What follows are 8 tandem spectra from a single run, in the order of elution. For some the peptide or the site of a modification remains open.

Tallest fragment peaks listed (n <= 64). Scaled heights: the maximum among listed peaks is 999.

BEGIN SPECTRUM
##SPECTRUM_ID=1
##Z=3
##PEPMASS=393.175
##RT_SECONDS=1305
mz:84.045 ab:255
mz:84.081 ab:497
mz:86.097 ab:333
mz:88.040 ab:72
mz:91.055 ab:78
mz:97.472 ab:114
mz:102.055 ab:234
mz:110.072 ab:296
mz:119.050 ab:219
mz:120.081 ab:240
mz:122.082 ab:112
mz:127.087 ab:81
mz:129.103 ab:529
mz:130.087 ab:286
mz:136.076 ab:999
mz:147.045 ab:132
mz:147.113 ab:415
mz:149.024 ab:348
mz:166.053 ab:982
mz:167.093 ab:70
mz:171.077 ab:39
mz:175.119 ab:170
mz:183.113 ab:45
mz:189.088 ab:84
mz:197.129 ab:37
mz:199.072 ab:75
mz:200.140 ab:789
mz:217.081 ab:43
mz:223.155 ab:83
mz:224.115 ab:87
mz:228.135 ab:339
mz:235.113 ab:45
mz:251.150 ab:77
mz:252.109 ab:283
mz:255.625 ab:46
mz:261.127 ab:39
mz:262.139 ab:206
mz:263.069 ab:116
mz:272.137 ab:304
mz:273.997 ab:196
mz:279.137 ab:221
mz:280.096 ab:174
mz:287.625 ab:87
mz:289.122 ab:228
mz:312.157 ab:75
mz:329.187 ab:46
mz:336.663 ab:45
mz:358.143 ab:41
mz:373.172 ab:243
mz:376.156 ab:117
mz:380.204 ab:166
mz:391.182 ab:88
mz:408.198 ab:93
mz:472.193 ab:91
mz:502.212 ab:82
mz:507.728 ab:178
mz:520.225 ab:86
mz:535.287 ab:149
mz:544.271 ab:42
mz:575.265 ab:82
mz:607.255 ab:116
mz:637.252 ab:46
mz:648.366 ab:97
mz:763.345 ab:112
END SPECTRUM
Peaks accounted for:
* 84.05 = imm. E-H2O
* 84.08 = imm. K-NH3
* 88.04 = imm. D
* 102.06 = imm. E
* 110.07 = imm. H
* 129.10 = y1-H2O
* 130.09 = y1-NH3
* 136.08 = imm. Y
* 147.11 = y1
* 262.14 = y2
* 373.17 = y3-H2O
* 391.18 = y3
* 408.20 = internal GH(+57.02)GV
* 472.19 = b4
* 502.21 = y4-H2O
* 507.73 = y9^2
* 520.23 = y4
* 607.26 = y5
* 763.35 = y7
Hits:
1. YGH(+57.02)GVSEEDK, 0.55
2. (+57.02)-YGHGVSEEDK, 0.20
Observed mass: 1176.503 Da

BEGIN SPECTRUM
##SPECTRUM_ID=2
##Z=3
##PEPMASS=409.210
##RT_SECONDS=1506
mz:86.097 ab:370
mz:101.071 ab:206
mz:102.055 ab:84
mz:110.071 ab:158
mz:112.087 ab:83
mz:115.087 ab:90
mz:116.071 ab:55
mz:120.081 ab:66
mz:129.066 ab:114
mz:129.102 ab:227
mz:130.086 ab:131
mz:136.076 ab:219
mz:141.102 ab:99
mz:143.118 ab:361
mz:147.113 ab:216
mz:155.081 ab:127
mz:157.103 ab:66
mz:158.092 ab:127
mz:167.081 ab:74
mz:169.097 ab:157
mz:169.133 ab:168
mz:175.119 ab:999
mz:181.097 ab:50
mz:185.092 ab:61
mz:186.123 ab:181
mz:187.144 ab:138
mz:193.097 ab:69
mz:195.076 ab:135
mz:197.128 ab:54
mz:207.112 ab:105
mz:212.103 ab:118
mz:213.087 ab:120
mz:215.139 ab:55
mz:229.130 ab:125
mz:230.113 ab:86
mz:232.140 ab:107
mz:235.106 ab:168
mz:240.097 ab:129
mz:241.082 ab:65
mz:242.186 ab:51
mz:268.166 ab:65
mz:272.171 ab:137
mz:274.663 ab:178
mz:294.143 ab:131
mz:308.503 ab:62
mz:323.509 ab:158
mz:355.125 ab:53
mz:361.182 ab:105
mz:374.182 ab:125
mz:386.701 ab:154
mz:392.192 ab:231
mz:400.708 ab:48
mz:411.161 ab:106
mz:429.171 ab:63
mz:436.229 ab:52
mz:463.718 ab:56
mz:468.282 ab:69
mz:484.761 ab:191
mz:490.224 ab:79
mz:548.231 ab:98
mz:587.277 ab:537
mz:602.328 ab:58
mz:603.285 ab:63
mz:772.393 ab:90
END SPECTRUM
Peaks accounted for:
* 101.07 = a1
* 102.06 = imm. E
* 112.09 = imm. R-NH3
* 158.09 = y1-NH3
* 175.12 = y1
* 181.10 = y3^2
* 230.11 = a2
* 232.14 = y2
* 240.10 = b2-H2O
* 241.08 = b2-NH3
* 294.14 = y5^2
* 323.51 = y8^3
* 361.18 = y3
* 386.70 = y6^2
* 484.76 = y8^2
* 490.22 = y4
* 587.28 = y5
* 772.39 = y6
Hits:
1. QEPVK(+57.02)PEEGR, 0.90
Formula: C51H84N16O19
Observed mass: 1224.608 Da
Stretches of unproven order: Q1-E2, P3-V4

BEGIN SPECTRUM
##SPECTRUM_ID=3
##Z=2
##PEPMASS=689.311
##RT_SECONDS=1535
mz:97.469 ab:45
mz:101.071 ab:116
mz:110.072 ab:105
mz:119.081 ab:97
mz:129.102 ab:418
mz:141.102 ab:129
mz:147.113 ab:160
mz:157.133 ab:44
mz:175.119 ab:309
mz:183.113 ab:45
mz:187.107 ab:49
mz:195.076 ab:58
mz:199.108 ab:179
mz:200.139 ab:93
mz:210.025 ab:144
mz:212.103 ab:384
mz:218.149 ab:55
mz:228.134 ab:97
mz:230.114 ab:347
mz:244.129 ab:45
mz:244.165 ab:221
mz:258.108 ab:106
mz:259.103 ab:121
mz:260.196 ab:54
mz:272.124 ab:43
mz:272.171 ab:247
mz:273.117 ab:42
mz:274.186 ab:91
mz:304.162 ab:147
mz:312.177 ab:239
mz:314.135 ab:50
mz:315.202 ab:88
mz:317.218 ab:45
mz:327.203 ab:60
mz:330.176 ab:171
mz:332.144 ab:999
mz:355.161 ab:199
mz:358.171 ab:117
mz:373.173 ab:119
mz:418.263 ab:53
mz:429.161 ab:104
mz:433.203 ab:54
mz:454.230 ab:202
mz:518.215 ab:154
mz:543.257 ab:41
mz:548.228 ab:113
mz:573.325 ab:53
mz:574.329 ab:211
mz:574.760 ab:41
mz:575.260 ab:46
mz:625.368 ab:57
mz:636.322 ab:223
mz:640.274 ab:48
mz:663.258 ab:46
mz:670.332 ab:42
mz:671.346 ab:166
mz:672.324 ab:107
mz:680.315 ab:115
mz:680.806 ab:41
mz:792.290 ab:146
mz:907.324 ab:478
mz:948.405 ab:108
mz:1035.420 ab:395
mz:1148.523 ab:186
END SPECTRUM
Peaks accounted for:
* 175.12 = y1
* 212.10 = b3-H2O
* 230.11 = b3
* 304.16 = y2
* 355.16 = internal KDE-H2O
* 373.17 = internal KDE
* 433.20 = y3
* 518.22 = y8^2
* 548.23 = y4
* 574.76 = y9^2
* 575.26 = y9^2 iso1
* 663.26 = y5
* 680.32 = precursor-H2O^2
* 680.81 = precursor-NH3^2
* 792.29 = y6
* 907.32 = y7
* 1035.42 = y8
* 1148.52 = y9
Hits:
1. ASAIKDEDDEER, 0.99
Formula: C54H88N16O26
Observed mass: 1376.607 Da
Stretches of unproven order: A1-A3

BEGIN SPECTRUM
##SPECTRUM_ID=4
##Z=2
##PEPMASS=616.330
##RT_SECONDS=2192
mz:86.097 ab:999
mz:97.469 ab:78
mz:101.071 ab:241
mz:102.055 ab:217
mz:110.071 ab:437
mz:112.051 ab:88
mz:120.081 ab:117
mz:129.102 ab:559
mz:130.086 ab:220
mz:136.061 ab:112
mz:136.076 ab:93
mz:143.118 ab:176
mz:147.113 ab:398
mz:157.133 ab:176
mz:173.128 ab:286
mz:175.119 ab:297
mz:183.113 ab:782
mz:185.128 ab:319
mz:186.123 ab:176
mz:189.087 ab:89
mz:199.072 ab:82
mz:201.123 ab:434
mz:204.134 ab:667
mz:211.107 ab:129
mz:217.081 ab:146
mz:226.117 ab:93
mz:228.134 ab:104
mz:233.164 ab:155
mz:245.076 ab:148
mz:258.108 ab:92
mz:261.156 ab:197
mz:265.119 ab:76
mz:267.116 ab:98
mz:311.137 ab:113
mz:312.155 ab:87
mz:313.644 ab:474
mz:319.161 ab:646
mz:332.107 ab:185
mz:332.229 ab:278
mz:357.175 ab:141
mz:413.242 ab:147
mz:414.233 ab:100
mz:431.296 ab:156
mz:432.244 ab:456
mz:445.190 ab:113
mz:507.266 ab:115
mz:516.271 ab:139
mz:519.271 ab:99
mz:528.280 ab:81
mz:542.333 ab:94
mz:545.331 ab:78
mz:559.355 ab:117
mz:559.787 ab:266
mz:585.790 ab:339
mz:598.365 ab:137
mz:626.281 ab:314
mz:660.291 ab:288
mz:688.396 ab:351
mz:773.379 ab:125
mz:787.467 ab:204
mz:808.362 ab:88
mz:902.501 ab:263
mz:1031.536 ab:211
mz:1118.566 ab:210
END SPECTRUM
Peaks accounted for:
* 86.10 = imm. L/I
* 101.07 = imm. Q
* 102.06 = imm. E
* 129.10 = y1-H2O
* 130.09 = y1-NH3
* 147.11 = y1
* 173.13 = a2
* 183.11 = b2-H2O
* 201.12 = b2
* 312.16 = b3-H2O
* 332.11 = internal SED
* 332.23 = y2
* 357.18 = internal VEQ
* 431.30 = y3
* 445.19 = b4
* 507.27 = y8-H2O^2
* 516.27 = y8^2
* 542.33 = y4-NH3
* 559.36 = y4
* 559.79 = y9^2
* 688.40 = y5
* 787.47 = y6
* 902.50 = y7
* 1031.54 = y8
* 1118.57 = y9
Hits:
1. LSEDVEQVK(+57.02)K, 0.75
Observed mass: 1230.645 Da

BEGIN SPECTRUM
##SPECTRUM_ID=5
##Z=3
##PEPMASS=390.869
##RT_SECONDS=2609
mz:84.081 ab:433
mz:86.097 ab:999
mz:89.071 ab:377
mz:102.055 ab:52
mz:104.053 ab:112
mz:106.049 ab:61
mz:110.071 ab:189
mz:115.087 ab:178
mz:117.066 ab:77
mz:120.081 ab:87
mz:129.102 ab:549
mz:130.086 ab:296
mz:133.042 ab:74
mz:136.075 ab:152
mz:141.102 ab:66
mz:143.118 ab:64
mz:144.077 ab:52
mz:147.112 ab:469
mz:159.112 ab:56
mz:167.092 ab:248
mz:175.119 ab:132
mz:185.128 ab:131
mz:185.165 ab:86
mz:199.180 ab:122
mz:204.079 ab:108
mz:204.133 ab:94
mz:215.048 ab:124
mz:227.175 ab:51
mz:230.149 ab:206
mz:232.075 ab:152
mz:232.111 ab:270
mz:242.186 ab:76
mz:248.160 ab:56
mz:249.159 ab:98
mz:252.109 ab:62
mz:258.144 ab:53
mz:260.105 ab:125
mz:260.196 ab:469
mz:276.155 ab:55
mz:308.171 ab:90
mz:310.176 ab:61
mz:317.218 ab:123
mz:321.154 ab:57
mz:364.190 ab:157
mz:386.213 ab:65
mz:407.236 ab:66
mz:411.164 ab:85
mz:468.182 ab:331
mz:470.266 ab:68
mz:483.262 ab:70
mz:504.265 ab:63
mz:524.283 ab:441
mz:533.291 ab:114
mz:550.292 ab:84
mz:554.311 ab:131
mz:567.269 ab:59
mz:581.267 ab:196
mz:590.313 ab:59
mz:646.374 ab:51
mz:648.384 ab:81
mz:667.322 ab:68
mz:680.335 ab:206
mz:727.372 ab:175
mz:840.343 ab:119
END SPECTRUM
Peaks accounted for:
* 84.08 = imm. K-NH3
* 86.10 = imm. L/I
* 110.07 = imm. H
* 129.10 = y1-H2O
* 130.09 = y1-NH3
* 133.04 = imm. C(cam)
* 147.11 = y1
* 204.08 = a2
* 232.08 = b2
* 242.19 = y2-H2O
* 258.14 = y4-H2O^2
* 260.20 = y2
* 308.17 = internal IHG
* 364.19 = y6^2
* 407.24 = internal VIHG
* 468.18 = internal HGTD(+57.02)
* 470.27 = y8^2
* 533.29 = y4
* 590.31 = y5
* 727.37 = y6
Hits:
1. AC(+57.02)VIHGTD(+57.02)LK, 0.40
2. AC(+57.02)VIH(+57.02)GTDLK, 0.35
Observed mass: 1169.585 Da

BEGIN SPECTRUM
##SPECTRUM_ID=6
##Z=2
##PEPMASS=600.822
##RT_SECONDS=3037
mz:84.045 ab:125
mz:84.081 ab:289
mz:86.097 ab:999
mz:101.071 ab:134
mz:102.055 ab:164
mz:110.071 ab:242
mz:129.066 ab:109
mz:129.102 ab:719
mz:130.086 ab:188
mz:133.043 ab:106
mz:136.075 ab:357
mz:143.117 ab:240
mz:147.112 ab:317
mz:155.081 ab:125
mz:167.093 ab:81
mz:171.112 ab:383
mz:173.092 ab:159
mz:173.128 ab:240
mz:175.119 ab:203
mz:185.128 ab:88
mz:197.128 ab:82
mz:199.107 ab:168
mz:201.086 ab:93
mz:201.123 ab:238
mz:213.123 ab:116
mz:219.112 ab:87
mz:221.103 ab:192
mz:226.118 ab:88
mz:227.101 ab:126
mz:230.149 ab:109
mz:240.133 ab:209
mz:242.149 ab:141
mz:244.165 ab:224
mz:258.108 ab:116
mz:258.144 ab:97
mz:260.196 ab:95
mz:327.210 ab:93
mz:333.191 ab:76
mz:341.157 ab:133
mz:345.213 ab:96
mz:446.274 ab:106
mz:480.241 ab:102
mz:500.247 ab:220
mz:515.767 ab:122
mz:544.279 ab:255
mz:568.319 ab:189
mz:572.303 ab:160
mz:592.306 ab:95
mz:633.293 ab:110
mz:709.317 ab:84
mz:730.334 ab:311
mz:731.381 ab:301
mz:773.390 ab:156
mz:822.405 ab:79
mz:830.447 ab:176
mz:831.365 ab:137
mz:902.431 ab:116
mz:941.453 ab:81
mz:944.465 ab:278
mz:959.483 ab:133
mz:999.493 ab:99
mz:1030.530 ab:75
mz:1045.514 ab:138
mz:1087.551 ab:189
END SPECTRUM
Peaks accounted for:
* 84.05 = imm. E-H2O
* 84.08 = imm. K-NH3
* 86.10 = imm. L/I
* 102.06 = imm. E
* 110.07 = imm. H
* 129.10 = y1-H2O
* 130.09 = y1-NH3
* 136.08 = imm. Y
* 143.12 = a2
* 147.11 = y1
* 171.11 = b2
* 242.15 = b3
* 258.11 = internal GAE
* 260.20 = y2
* 515.77 = y8^2
* 544.28 = y9^2
* 568.32 = y4
* 592.31 = precursor-NH3^2
* 731.38 = y5
* 830.45 = y6
* 941.45 = b8
* 959.48 = y7
* 1030.53 = y8
* 1087.55 = y9
Hits:
1. IGAEVYH(+57.02)NLK, 0.75
Observed mass: 1199.629 Da

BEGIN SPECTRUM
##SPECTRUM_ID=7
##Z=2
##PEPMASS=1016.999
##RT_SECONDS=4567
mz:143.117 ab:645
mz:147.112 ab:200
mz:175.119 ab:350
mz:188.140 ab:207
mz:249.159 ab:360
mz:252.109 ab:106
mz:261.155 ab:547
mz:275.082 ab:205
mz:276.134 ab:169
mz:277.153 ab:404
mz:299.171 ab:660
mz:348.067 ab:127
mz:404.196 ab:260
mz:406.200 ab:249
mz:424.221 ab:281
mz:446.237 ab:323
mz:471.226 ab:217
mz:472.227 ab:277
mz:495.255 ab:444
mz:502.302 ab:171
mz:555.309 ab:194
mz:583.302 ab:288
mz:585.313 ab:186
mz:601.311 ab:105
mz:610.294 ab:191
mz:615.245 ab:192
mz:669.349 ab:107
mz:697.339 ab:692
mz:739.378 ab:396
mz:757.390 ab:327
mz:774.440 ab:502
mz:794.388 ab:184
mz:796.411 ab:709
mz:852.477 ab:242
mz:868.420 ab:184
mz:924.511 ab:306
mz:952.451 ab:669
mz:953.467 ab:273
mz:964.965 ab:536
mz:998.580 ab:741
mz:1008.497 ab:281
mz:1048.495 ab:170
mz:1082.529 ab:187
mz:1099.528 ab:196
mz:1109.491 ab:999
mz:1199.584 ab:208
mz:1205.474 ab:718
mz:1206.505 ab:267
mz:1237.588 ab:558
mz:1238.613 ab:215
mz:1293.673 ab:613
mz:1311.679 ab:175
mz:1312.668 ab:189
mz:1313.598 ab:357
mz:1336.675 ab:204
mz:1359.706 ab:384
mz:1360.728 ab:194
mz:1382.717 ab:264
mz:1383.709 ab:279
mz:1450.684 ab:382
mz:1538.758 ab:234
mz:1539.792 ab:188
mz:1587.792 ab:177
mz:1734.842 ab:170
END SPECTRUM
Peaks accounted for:
* 143.12 = a1
* 147.11 = y1
* 261.16 = y2
* 299.17 = b2
* 424.22 = y3
* 446.24 = b3
* 495.26 = y4
* 583.30 = b4
* 610.29 = y5
* 615.25 = internal PEC(+57.02)LD
* 669.35 = a5
* 697.34 = b5
* 794.39 = y13^2
* 796.41 = b6
* 924.51 = b7
* 1008.50 = precursor-NH3^2
* 1109.49 = y9
* 1237.59 = y10
* 1336.68 = y11
* 1450.68 = y12
* 1538.76 = b12
* 1734.84 = y14
Hits:
1. (+57.02)-LQFHNVKPEC(+57.02)LDAYNK, 0.70
Observed mass: 2031.983 Da

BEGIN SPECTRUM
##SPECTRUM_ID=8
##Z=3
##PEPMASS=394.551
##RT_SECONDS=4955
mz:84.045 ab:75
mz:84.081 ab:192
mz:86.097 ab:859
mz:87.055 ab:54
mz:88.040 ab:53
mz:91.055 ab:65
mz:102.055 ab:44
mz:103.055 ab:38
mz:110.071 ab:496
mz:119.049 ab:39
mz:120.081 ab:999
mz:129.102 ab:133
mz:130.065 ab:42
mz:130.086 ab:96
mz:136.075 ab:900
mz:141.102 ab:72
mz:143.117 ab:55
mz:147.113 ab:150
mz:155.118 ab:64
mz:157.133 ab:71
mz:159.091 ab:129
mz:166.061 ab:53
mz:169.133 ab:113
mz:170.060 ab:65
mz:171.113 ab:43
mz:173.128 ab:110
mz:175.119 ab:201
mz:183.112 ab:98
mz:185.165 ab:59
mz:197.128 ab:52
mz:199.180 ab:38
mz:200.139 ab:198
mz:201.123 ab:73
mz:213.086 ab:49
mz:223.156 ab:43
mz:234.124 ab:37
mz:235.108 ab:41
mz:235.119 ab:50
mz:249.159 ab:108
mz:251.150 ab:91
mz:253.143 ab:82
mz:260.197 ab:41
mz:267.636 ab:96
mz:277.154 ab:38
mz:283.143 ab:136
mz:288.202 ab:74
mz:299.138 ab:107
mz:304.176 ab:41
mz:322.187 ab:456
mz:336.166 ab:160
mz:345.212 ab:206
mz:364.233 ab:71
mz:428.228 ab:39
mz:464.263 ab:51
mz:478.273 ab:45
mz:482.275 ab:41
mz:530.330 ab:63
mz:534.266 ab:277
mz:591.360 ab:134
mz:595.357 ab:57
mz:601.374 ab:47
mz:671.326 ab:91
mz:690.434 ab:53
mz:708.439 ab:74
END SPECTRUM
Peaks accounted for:
* 84.08 = imm. K-NH3
* 86.10 = imm. L/I
* 110.07 = imm. H
* 120.08 = imm. F
* 129.10 = y1-H2O
* 130.09 = y1-NH3
* 136.08 = imm. Y
* 147.11 = y1
* 223.16 = internal IH-CO
* 235.12 = internal HP
* 249.16 = internal YL-CO
* 251.15 = internal IH
* 277.15 = internal YL
* 283.14 = a2
* 336.17 = internal HPT
* 345.21 = y3
* 364.23 = internal LIH
* 464.26 = y4-H2O
* 482.28 = y4
* 595.36 = y5
* 690.43 = y6-H2O
* 708.44 = y6
Hits:
1. FYYLIHPTK, 0.80
Observed mass: 1180.631 Da

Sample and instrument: Sample organism: Mus musculus. The sample: genotype: wild type. The proteins were cleaved with trypsin. MS2 spectra: HCD, acquired on Q Exactive Plus.